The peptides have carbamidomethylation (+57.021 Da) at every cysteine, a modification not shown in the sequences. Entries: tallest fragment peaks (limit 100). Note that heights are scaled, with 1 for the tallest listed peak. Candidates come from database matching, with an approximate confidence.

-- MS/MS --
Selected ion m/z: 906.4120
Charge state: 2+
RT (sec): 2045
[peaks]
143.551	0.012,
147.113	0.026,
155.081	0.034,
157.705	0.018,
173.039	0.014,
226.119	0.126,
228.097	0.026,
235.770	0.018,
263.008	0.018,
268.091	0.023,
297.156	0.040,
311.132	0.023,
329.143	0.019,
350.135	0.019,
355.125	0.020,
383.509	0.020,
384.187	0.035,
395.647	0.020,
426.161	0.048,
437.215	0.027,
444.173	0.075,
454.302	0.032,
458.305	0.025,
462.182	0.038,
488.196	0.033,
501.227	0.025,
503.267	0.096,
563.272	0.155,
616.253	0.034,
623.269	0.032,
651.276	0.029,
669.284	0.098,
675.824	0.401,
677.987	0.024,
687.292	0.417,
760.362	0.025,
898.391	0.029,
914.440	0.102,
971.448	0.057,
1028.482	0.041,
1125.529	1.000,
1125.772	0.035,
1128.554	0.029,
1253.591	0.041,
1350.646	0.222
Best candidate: ASSTDPGAPGGPGGAEGPMAK (almost certain)
Modified residues: none
Calculated mass: 1810.8156 Da
Precursor mass error: -3.4 ppm
Protein match: Ubiquitin-conjugating enzyme E2 S (UBE2S, Q16763)
Organism: Homo sapiens
Neutral mass: 1810.809 Da
Residues whose order the peaks leave open: A1-D5, P12-G13, G14-E16, G17-A20
Ions assigned: 147.113 y1; 155.081 internal-PG; 226.119 internal-PGA; 228.097 b3-H2O; 329.143 b4-H2O; 437.215 internal-PGAPGG; 444.173 b5-H2O; 462.182 b5; 503.267 y5; 563.272 y13(2+); 616.253 b7; 669.284 b8-H2O; 675.824 y16(2+); 687.292 b8; 760.362 y8; 898.391 b11; 914.440 y10; 971.448 y11; 1028.482 y12; 1125.529 y13; 1253.591 y15; 1350.646 y16

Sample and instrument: The sample was taken from Homo sapiens. The fragmentation method was HCD.